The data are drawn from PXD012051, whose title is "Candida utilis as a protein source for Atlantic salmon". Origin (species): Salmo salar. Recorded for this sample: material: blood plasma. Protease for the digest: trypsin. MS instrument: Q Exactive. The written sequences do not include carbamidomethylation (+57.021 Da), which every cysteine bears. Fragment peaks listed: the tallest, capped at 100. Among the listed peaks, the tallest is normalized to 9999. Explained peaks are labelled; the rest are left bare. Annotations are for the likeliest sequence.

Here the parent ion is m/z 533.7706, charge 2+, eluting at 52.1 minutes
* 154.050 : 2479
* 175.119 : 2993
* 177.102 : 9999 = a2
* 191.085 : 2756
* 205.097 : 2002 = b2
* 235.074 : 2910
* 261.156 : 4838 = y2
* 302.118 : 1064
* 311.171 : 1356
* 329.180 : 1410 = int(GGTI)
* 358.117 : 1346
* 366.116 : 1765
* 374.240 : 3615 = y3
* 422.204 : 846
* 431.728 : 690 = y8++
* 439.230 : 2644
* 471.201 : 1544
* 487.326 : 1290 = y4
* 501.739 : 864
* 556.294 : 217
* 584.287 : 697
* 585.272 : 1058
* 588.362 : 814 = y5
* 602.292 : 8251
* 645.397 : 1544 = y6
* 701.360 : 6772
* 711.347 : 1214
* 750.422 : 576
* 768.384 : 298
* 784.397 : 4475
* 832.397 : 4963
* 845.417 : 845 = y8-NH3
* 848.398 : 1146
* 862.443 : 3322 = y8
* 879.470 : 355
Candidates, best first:
1. GFCGGTILNK (confidence 99%)
Modifications: only the fixed ones
Molecular formula: C46H75N13O14S
Precursor error: -1.0 ppm
Backbone bonds with an ion: 6 of 9
Source protein: coagulation factor Xa (f10, A0A1S3MXE9)
Protein positions: 261-270
Neutral mass: 1065.527 Da
Probable second peptide in the scan: SM(+15.99)MVYYTR (2+), giving y1 175.12, b2 235.07, b3 366.12, y3 439.23, y4 602.29, y5 701.36, y6 832.40